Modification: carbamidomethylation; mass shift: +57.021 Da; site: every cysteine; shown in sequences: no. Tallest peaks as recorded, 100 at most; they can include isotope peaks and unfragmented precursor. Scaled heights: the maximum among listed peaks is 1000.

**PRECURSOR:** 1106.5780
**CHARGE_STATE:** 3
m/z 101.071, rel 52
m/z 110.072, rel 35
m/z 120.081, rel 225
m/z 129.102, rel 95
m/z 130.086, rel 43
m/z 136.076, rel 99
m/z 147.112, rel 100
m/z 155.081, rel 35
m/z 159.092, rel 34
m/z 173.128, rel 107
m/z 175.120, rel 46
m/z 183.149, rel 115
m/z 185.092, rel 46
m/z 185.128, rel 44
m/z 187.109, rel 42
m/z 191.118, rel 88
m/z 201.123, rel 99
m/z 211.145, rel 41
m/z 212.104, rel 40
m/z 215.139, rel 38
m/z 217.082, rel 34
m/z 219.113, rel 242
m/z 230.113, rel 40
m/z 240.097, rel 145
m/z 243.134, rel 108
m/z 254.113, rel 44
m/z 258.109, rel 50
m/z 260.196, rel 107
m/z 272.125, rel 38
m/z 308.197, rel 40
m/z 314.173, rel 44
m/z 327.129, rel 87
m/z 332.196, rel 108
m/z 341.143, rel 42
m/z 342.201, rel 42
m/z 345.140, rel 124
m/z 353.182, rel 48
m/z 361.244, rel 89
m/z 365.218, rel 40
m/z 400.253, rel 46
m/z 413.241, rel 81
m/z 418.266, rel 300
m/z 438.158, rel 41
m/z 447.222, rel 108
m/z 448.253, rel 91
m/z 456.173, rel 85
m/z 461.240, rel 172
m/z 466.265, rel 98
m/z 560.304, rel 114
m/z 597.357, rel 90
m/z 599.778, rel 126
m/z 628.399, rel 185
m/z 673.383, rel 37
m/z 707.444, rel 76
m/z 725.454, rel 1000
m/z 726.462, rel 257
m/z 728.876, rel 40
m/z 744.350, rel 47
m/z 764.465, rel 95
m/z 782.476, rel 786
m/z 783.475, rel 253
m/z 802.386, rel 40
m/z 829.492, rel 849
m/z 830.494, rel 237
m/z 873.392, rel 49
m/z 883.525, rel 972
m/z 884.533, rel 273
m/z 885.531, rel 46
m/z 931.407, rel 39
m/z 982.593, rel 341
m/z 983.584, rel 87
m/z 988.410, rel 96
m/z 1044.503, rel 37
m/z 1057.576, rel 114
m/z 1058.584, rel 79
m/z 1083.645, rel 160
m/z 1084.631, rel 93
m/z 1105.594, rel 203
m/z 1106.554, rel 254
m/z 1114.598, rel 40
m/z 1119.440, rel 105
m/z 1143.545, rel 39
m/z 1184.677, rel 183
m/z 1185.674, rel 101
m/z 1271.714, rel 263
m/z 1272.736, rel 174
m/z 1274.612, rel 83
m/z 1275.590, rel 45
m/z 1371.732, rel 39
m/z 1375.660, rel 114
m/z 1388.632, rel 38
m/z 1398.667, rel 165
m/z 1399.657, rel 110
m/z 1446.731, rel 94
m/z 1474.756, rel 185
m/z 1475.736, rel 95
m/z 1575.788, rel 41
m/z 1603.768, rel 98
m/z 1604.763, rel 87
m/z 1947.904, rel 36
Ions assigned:
147.112 y1
260.196 y2
361.244 y3
418.266 y4
628.399 y6
725.454 y7
782.476 y8
883.525 y9
982.593 y10
1083.645 y11
1184.677 y12
1271.714 y13
219.113 b2
332.196 b3
461.240 b4
560.304 b5
673.383 b6
829.492 b7
1057.576 b9
1114.598 b10
1274.612 b11
1375.660 b12
1474.756 b13
1603.768 b14
802.386 b14++
1947.904 b17
129.102 y1-H2O
130.086 y1-NH3
400.253 y4-H2O
201.123 y4-NH3++
707.444 y7-H2O
764.465 y8-H2O
728.876 b13-H2O++
191.118 a2
1575.788 a14
155.081 internal-GP
183.149 internal-PI-CO
185.128 internal-AI
187.109 internal-VS
211.145 internal-PI
212.104 internal-QT-H2O
215.139 internal-TL
217.082 internal-TD
230.113 internal-QT
240.097 internal-EQ-H2O
243.134 internal-IE
258.109 internal-EQ
308.197 internal-PPI
314.173 internal-AIE
327.129 internal-QTD-H2O
342.201 internal-IEV
345.140 internal-QTD
353.182 internal-TGPP
365.218 internal-GPPI
413.241 internal-AIEV
466.265 internal-PPIGT
101.071 immonium Q
120.081 immonium F
726.462 y7 M+1
783.475 y8 M+1
830.494 b7 M+1
884.533 y9 M+1
885.531 y9 M+2
1058.584 b9 M+1
1185.674 y12 M+1
1604.763 b14 M+1
Top hit: FAIEVLRPMGCTVEQTDVSTTVTGPPIGTLK (0.99)
Calculated mass: 3316.7047 Da
Error: +2.3 ppm
Bonds covered: 25 of 30
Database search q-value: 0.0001
From protein: Pentafunctional AROM polypeptide (aro-1, Q8X071)
Location: 674-704
Order not shown by the fragments: F1-A2, P8-M9, Q15-D17, P26-I27

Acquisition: The biological material was derived from Neurospora crassa. Sample details: strain: FGSC 2489; genotype: wild type; medium: Vogel's salts, pre-grown on 2% sucrose; treatment: glucomannodextrins; dose: 2 mM; time: 2 minute. Digestion: trypsin. The peptides were measured on Q Exactive.